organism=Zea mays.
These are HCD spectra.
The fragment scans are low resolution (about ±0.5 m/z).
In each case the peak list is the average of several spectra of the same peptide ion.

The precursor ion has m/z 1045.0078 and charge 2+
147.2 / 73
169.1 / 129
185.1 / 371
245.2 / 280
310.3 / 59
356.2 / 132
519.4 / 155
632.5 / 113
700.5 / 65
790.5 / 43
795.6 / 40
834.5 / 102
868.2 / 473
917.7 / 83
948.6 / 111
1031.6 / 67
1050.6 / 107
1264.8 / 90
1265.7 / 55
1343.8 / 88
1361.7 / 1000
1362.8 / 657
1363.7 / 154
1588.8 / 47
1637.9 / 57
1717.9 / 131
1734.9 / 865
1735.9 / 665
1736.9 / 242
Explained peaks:
147.2  y1
519.4  y4
632.5  y5
834.5  y7
948.6  y8
1264.8  y11
1361.7  y12
1637.9  y14
1734.9  y15
868.2  y15 2+
917.7  y16 2+
185.1  b2
1031.6  y9-H2O
1343.8  y12-H2O
1717.9  y15-NH3
700.5  a7
1265.7  y11 iso1
1362.8  y12 iso1
1735.9  y15 iso1
Suggested sequence: SPAVPFEPSQTNTTIENEK 99%
PTMs: none
Formula: C90H141N23O34
Cleavages seen: 11 of 18